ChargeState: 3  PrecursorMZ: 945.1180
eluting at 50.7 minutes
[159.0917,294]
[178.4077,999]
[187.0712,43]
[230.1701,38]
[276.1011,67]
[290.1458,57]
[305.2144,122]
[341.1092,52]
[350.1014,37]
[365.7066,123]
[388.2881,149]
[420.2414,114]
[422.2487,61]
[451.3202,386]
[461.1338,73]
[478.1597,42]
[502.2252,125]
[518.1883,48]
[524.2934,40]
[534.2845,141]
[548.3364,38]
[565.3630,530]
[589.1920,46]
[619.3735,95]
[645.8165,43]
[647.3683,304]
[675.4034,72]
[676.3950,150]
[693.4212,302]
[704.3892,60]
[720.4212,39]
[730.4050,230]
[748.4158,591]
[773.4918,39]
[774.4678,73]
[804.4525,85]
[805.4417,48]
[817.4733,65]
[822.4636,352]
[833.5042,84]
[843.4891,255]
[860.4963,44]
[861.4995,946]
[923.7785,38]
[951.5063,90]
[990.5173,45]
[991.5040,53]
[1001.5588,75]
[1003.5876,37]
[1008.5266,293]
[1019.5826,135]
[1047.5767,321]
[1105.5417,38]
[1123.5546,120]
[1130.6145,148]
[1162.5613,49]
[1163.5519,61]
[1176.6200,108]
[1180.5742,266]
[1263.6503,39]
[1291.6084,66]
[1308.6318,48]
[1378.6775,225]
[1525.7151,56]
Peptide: [+304.2071]-DNLTLWT[+27.9949]SDM[+15.9949]QGDGEEQNK[+304.2071], tentative, 50%; else [+304.2071]-DNLTLWTS[+27.9949]DM[+15.9949]QGDGEEQNK[+304.2071], tentative, 40%
Peak labels for the first candidate:
451.3202 y1
565.3630 y2
693.4212 y3
822.4636 y4
951.5063 y5
1008.5266 y6
1123.5546 y7
1180.5742 y8
1308.6318 y9
420.2414 b1
534.2845 b2
647.3683 b3
748.4158 b4
861.4995 b5
1047.5767 b6
1176.6200 b7
1263.6503 b8
1378.6775 b9
1525.7151 b10
548.3364 y2-NH3
676.3950 y3-NH3
804.4525 y4-H2O
805.4417 y4-NH3
990.5173 y6-H2O
991.5040 y6-NH3
1105.5417 y7-H2O
1162.5613 y8-H2O
1163.5519 y8-NH3
1291.6084 y9-NH3
645.8165 y9-H2O^2+
730.4050 b4-H2O
843.4891 b5-H2O
619.3735 a3
720.4212 a4
833.5042 a5
1019.5826 a6
187.0712 internal GE
276.1011 internal M[+15.9949]Q
350.1014 internal SDM[+15.9949]
478.1597 internal SDM[+15.9949]Q
518.1883 internal WT[+27.9949]SD
159.0917 W immonium
305.2144 tag ion

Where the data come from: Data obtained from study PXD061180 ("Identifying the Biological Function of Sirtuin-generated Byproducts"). The material is from Homo sapiens. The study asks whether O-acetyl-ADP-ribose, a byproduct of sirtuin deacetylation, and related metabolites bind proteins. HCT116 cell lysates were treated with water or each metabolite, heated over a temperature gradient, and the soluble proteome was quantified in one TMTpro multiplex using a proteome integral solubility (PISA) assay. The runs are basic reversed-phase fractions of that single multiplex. Recorded for this sample: strain: HCT116; material: cell lysate; extract: soluble fraction after 48-58 °C heat gradient; multiplexed treatments: water control, O-acetyl-ADP-ribose, ADP-ribose, nicotinamide, NAD, AMP (1 mM each). The digesting enzyme was trypsin. Spectra from Orbitrap Fusion Lumos, fragmentation method HCD.